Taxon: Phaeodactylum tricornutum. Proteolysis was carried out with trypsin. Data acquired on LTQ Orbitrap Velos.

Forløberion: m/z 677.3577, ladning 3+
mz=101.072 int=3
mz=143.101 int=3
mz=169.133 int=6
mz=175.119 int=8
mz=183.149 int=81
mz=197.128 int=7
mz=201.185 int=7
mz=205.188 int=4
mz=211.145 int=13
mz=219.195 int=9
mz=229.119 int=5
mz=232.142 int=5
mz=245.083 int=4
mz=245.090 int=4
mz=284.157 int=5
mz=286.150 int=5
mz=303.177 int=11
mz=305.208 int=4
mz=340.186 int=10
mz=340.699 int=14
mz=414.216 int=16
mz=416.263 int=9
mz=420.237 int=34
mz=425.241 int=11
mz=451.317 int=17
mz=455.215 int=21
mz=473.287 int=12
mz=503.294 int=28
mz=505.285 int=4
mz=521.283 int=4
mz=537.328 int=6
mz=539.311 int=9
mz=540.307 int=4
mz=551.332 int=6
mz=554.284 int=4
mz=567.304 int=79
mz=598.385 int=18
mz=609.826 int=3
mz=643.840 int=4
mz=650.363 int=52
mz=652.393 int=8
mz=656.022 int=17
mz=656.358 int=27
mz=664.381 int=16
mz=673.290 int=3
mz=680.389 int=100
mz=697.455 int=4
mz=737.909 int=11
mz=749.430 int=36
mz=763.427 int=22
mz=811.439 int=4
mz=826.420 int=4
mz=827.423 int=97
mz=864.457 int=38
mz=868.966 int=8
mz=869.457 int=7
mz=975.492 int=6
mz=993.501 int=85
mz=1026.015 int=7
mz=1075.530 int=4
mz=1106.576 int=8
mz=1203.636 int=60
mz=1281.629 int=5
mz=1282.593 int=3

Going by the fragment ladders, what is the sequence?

In neutral form, the 3+ precursor at m/z 677.3577 has a mass of 2029.051 Da.

y ladder from the C-terminus, baseline water + proton = 19.018:
y1 175.119: +156.101 = R
y2 232.142: +57.023 = G
y3 303.177: +71.035 = A
y4 416.263: +113.086 = L/I
y5 503.294: +87.031 = S
y6 650.363: +147.069 = F
y7 749.430: +99.067 = V
y8 864.457: +115.027 = D
y9 993.501: +129.044 = E
y10 1106.576: +113.075 = L/I
y11 1203.636: +97.060 = P
From the final y ion to the full peptide (MH+): 826.42 = a gap that this step does not resolve

With a proton (1.007) as the starting point, the b ladder from the N-terminus reads:
b1 420.237: +419.230 = D with the terminal +304.21
b2 567.304: +147.067 = F
b3 680.389: +113.085 = L/I
b4 827.423: +147.034 = M(+15.99)
b(n) 1281.629: +454.206 = a gap that this step does not resolve

The matched peptide is (+304.21)-DFLM(+15.99)PIEDVFSIAGR, calculated mass 2029.050 Da. The ladders do not distinguish L from I.

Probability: 99%
Matched peaks: 175.119 (y1) | 183.149 (int. PI-CO) | 211.145 (int. PI) | 232.142 (y2) | 286.150 (y3-NH3) | 303.177 (y3) | 340.186 (int. PIE) | 416.263 (y4) | 420.237 (b1) | 455.215 (int. PIED) | 503.294 (y5) | 539.311 (a2) | 554.284 (int. PIEDV) | 567.304 (b2) | 650.363 (y6) | 652.393 (a3) | 656.022 (parent-CH4SO^3) | 656.358 (parent-CH4SO^3 13C) | 680.389 (b3) | 749.430 (y7) | 763.427 (b4-CH4SO) | 827.423 (b4) | 864.457 (y8) | 975.492 (y9-H2O) | 993.501 (y9) | 1106.576 (y10) | 1203.636 (y11) | 1281.629 (b8)